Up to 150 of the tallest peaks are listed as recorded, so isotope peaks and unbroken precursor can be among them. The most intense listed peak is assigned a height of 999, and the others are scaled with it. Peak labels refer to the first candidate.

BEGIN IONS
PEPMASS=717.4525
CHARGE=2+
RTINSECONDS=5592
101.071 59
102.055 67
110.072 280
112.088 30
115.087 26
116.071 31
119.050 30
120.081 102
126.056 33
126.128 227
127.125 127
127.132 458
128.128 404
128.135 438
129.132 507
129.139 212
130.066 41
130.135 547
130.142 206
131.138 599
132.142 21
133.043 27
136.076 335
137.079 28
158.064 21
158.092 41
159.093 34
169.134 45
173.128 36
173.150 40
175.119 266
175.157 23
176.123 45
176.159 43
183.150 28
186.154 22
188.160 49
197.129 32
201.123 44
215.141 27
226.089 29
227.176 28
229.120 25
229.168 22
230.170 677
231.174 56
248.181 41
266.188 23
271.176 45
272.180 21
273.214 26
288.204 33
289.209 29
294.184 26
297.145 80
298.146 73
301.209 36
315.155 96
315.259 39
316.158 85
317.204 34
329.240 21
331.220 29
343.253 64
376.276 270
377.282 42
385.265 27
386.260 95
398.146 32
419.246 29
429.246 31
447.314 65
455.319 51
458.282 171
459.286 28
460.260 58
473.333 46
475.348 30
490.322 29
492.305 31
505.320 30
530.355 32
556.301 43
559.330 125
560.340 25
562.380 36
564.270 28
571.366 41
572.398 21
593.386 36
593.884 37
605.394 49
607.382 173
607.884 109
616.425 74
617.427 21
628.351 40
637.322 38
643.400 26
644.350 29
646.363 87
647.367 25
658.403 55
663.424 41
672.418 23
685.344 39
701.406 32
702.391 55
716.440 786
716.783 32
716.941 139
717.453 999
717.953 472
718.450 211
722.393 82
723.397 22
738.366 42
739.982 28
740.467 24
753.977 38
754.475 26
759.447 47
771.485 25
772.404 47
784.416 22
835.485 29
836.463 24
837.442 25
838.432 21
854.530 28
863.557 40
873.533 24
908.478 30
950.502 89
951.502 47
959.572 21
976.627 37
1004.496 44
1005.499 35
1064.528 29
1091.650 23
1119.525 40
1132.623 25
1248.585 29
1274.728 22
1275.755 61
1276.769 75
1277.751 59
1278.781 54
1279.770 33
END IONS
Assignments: 376.276 -> y_1 | 475.348 -> y_2 | 562.380 -> y_3 | 663.424 -> y_4 | 976.627 -> y_7 | 1091.650 -> y_8 | 343.253 -> b_1 | 458.282 -> b_2 | 571.366 -> b_3 | 658.403 -> b_4 | 771.485 -> b_5 | 959.572 -> b_7 | 854.530 -> b_6-H2O | 315.259 -> a_1 | 717.453 -> p++ | 230.170 -> whole tag | 126.128 -> reporter | 127.125 -> reporter | 127.132 -> reporter | 128.128 -> reporter | 128.135 -> reporter | 129.132 -> reporter | 129.139 -> reporter | 130.135 -> reporter | 130.142 -> reporter | 131.138 -> reporter | 132.142 -> reporter 13C | 231.174 -> whole tag 13C | 377.282 -> y_1 13C | 459.286 -> b_2 13C | 717.953 -> p++ 13C | 718.450 -> p++ 13C2
Peptide matches:
- (tmt)-LDISLTSVK(tmt), probability 90%
PTMs: a TMT 6/10/11-plex tag on the N-terminus and a TMT 6/10/11-plex tag on K9
Elemental formula: C59[13C]8H118N12[15N]2O19
Theoretical neutral mass: 1432.8907 Da
Error: -0.2 ppm
From protein: Galectin-3-binding protein (CANT1, A0A8C0RWJ2)
Taxon: Canis lupus
Residues the ladder does not order: none

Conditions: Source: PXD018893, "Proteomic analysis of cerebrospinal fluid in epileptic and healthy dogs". The sample comes from Canis lupus familiaris. Cerebrospinal fluid proteomes of healthy dogs, dogs with idiopathic epilepsy with or without antiepileptic medication, and dogs with seizures due to structural brain abnormalities were compared. Individual samples were TMT-labelled and multiplexed with a pooled internal standard. Conditions of this sample: material: cerebrospinal fluid. Digestion: trypsin. Acquired on Q Exactive Plus.